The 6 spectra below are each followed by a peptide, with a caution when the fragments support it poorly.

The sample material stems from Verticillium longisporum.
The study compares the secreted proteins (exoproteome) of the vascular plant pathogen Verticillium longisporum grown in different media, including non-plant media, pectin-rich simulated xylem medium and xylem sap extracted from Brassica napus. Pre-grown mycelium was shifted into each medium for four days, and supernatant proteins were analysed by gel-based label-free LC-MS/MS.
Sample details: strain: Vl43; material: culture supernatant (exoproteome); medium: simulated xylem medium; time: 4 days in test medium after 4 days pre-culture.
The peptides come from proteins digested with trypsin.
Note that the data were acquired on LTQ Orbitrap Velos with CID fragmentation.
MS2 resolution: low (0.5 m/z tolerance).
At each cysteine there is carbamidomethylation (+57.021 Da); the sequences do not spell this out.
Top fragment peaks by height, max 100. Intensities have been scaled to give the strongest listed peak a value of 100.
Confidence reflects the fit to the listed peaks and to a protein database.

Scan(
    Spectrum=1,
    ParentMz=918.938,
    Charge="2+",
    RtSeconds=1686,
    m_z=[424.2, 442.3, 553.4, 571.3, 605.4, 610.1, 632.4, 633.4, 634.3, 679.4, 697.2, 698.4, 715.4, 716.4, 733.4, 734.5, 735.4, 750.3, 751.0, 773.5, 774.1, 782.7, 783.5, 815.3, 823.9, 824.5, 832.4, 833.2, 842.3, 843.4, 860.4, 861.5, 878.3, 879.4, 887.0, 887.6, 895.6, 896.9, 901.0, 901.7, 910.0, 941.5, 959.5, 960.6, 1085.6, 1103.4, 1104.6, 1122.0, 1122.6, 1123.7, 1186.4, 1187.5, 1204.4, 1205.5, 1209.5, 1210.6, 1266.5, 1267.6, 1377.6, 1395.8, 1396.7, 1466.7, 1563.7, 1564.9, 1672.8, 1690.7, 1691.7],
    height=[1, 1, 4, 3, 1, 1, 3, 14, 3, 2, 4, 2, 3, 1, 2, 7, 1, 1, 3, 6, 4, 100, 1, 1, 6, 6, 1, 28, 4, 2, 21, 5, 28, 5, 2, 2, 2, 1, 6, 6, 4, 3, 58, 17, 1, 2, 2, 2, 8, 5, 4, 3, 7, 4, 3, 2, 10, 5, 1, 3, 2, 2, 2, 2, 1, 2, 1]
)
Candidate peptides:
#1 TATPAEGSYPQTPM[Oxidation]Q[Deamidated]LK: probable, 90%
Mods: oxidation on M14 and deamidation on Q15; Elemental formula: C79H125N19O29S; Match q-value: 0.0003
Annotated peaks: [(571.3, "b6"), (633.4, "y5"), (634.3, "y5 13C"), (697.2, "b8-H2O"), (715.4, "b8"), (734.5, "y6"), (735.4, "y6 13C"), (782.7, "y14++"), (833.2, "y15++"), (860.4, "b9-H2O"), (861.5, "b9-H2O 13C"), (878.3, "b9"), (879.4, "b9 13C"), (910.0, "precursor-H2O++"), (941.5, "y8-H2O"), (959.5, "y8"), (960.6, "y8 13C"), (1103.4, "b11"), (1122.6, "y9"), (1123.7, "y9 13C"), (1186.4, "b12-H2O"), (1204.4, "b12"), (1205.5, "b12 13C"), (1209.5, "y10"), (1210.6, "y10 13C"), (1266.5, "y11"), (1267.6, "y11 13C"), (1395.8, "y12"), (1396.7, "y12 13C"), (1563.7, "y14"), (1690.7, "b16"), (1691.7, "b16 13C")]

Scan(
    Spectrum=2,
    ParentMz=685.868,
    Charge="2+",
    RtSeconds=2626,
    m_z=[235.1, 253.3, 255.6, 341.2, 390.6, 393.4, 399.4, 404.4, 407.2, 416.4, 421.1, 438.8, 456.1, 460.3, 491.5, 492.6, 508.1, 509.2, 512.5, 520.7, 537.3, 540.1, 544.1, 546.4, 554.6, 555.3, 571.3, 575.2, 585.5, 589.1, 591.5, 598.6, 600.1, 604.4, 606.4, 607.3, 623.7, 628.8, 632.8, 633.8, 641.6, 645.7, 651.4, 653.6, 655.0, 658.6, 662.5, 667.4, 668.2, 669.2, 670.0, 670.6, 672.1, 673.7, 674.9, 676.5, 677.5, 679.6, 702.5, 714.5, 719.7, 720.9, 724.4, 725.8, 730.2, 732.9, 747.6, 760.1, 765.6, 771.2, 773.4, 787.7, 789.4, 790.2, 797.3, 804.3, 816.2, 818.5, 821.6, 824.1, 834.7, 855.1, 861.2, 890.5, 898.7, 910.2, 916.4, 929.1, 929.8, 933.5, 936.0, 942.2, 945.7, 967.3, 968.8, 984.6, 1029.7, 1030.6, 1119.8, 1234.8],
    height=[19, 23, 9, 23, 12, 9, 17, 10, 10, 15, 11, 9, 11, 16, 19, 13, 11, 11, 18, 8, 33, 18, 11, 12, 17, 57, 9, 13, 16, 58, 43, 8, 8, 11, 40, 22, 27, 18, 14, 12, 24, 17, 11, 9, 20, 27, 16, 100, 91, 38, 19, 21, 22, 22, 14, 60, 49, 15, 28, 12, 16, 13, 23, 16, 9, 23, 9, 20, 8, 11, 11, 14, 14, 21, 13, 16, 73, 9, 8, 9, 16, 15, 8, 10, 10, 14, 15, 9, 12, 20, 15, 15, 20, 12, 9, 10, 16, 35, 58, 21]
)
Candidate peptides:
#1 GSPVTLNLGQTVGGA: uncertain, 45%
#2 anything else: uncertain, 55%
Annotated peaks: [(341.2, "b4"), (404.4, "y5"), (537.3, "b6-H2O"), (555.3, "b6"), (589.1, "y7"), (651.4, "b7-H2O"), (676.5, "precursor-H2O++"), (702.5, "y8"), (816.2, "y9"), (1030.6, "y11")]

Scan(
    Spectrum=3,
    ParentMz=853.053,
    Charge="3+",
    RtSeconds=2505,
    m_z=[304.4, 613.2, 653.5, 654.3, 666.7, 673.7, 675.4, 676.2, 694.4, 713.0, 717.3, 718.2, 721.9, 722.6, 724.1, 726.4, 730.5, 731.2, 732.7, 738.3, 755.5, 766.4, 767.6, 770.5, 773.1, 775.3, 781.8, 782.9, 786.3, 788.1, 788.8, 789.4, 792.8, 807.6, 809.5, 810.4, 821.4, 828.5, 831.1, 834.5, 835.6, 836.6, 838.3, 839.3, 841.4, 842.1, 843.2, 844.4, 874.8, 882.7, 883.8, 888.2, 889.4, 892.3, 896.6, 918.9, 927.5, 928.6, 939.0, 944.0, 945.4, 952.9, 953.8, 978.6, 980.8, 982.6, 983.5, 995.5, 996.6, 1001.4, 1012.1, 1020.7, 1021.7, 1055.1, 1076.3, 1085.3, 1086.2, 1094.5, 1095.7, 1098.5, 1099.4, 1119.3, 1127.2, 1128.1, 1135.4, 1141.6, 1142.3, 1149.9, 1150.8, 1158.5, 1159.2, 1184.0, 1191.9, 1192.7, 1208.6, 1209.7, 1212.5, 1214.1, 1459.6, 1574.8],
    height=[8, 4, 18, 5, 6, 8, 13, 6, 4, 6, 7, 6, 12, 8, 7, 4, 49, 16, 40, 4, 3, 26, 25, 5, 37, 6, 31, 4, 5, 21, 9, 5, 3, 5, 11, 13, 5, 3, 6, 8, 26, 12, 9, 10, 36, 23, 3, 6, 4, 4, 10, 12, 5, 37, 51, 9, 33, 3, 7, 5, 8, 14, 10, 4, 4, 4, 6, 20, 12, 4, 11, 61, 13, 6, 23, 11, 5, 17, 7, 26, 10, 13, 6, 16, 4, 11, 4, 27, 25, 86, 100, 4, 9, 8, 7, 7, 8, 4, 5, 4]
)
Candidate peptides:
#1 IQFEWAAHN[Deamidated]NHNVNDIGYEER: probable, 95%
Mods: deamidation on N9; Elemental formula: C112H157N33O37; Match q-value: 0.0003
Annotated peaks: [(653.5, "y5"), (654.3, "y5 13C"), (673.7, "y11++"), (675.4, "b11++"), (730.5, "y12++"), (732.7, "b12++"), (766.4, "y6"), (773.1, "y19+++ or b13-H2O++"), (775.3, "b6"), (781.8, "b13++"), (788.1, "y13++"), (828.5, "b7-H2O"), (839.3, "b14++"), (892.3, "y15++"), (896.6, "b15++"), (927.5, "y16++"), (944.0, "b16-H2O++"), (952.9, "b16++"), (983.5, "b8"), (995.5, "y8"), (996.6, "y8 13C"), (1020.7, "y17++"), (1085.3, "y18++"), (1094.5, "y9"), (1095.7, "y9 13C"), (1098.5, "b9"), (1099.4, "b9 13C"), (1158.5, "y19++"), (1191.9, "b20++"), (1208.6, "y10"), (1209.7, "y10 13C"), (1212.5, "b10"), (1459.6, "y12"), (1574.8, "y13")]

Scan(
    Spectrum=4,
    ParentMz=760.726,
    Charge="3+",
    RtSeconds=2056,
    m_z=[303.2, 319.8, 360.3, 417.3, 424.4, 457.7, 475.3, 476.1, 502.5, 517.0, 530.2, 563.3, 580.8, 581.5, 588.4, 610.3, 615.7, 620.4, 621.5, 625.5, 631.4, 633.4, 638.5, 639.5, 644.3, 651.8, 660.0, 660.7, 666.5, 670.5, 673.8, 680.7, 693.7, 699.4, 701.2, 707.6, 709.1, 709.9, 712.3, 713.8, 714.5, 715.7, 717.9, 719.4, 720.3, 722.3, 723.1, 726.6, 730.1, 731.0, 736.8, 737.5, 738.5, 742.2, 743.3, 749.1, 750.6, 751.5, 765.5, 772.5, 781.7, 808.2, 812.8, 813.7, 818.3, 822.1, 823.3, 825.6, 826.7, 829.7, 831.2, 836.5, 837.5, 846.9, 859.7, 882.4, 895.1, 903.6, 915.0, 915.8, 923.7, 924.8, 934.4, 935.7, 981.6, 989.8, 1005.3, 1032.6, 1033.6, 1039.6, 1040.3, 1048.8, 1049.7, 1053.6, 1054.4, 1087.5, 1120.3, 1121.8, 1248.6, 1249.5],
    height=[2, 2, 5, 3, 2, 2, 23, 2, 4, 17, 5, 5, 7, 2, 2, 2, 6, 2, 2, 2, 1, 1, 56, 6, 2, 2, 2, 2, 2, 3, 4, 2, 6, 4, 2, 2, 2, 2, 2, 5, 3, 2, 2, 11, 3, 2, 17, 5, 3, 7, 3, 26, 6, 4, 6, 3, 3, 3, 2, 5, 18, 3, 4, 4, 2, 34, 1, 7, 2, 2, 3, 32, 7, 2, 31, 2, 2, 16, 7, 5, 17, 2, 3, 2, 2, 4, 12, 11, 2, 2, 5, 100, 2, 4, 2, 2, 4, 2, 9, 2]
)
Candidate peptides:
#1 AISYQGVTNADKPVVVYN[Deamidated]GQR: probable, 95%
Mods: deamidation on N18; Elemental formula: C100H158N28O33; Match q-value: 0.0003
Annotated peaks: [(417.3, "b4-H2O"), (475.3, "y4"), (476.1, "y4 13C"), (517.0, "y9++"), (563.3, "b5"), (580.8, "y10++"), (638.5, "y11++ or y5"), (719.4, "b7"), (720.3, "b7 13C"), (723.1, "b14++"), (737.5, "y6"), (738.5, "y6 13C"), (781.7, "y14++"), (822.1, "b16++"), (831.2, "y15++"), (836.5, "y7"), (837.5, "y7 13C"), (859.7, "y16++"), (903.6, "b17++"), (923.7, "y17++"), (934.4, "b9"), (1005.3, "y18++"), (1032.6, "y9"), (1033.6, "y9 13C"), (1048.8, "y19++"), (1053.6, "b20++"), (1248.6, "b12"), (1249.5, "b12 13C")]

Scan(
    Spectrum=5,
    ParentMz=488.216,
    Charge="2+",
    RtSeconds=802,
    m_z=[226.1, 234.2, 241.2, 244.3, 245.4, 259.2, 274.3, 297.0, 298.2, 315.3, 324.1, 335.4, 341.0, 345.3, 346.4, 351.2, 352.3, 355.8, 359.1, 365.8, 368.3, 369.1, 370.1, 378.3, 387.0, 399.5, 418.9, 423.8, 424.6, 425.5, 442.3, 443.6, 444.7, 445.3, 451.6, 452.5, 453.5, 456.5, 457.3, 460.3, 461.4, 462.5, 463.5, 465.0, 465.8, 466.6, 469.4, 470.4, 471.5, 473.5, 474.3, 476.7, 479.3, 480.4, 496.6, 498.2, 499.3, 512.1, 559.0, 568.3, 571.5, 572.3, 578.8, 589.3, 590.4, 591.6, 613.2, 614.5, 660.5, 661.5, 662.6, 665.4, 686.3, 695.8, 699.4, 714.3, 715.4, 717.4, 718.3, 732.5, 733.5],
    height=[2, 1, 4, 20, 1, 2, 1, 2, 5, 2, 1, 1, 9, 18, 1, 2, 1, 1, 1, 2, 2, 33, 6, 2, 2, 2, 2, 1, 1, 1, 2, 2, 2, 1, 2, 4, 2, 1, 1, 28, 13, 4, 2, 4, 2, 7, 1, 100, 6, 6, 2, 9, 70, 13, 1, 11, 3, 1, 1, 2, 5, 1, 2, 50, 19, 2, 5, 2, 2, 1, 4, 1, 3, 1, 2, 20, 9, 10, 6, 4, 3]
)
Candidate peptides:
#1 EEGAQ[Deamidated]DTPK: secure, 99%
Mods: deamidation on Q5; Elemental formula: C39H62N10O19; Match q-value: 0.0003
Annotated peaks: [(241.2, "b2-H2O"), (244.3, "y2"), (259.2, "b2"), (298.2, "b3-H2O"), (345.3, "y3"), (369.1, "b4-H2O"), (370.1, "b4-H2O 13C"), (442.3, "y4-H2O"), (460.3, "y4"), (479.3, "precursor-H2O++"), (498.2, "b5-H2O"), (589.3, "y5"), (590.4, "y5 13C"), (613.2, "b6-H2O"), (660.5, "y6"), (661.5, "y6 13C"), (699.4, "y7-H2O"), (714.3, "b7-H2O"), (715.4, "b7-H2O 13C"), (717.4, "y7"), (718.3, "y7 13C"), (732.5, "b7")]

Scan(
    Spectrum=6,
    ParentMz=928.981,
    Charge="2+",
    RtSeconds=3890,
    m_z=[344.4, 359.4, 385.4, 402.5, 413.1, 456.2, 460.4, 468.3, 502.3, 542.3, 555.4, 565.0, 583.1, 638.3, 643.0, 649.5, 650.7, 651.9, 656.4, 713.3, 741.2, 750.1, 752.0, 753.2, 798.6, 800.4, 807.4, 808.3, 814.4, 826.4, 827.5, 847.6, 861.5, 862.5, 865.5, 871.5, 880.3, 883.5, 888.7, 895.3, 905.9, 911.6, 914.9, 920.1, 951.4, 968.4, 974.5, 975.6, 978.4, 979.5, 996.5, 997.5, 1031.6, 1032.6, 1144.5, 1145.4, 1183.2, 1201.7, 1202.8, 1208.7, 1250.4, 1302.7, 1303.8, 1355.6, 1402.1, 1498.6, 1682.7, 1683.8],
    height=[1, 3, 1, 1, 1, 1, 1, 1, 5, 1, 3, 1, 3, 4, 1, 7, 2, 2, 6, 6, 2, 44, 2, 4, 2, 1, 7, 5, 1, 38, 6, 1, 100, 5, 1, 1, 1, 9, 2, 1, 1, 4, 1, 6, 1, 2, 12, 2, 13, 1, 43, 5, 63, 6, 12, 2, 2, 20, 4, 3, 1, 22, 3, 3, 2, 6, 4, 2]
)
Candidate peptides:
#1 GWDPVTGLGLPDFE[Methyl]ALR: probable, 85%
#2 anything else: outside chance, 15%
Mods: methylation on E14; Elemental formula: C86H129N21O25; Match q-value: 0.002
Annotated peaks: [(359.4, "y3"), (502.3, "y4"), (555.4, "b5"), (638.3, "b6-H2O"), (649.5, "y5"), (650.7, "y5 13C"), (656.4, "b6"), (713.3, "b7"), (750.1, "y14++"), (807.4, "y15++"), (826.4, "b8"), (827.5, "b8 13C"), (861.5, "y7"), (862.5, "y7 13C"), (883.5, "b9"), (920.1, "precursor-H2O++"), (974.5, "y8"), (975.6, "y8 13C"), (978.4, "b10-H2O"), (979.5, "b10-H2O 13C"), (996.5, "b10"), (997.5, "b10 13C"), (1031.6, "y9"), (1032.6, "y9 13C"), (1144.5, "y10"), (1145.4, "y10 13C"), (1201.7, "y11"), (1202.8, "y11 13C"), (1208.7, "b12"), (1302.7, "y12"), (1303.8, "y12 13C"), (1355.6, "b13"), (1498.6, "b14"), (1682.7, "b16"), (1683.8, "b16 13C")]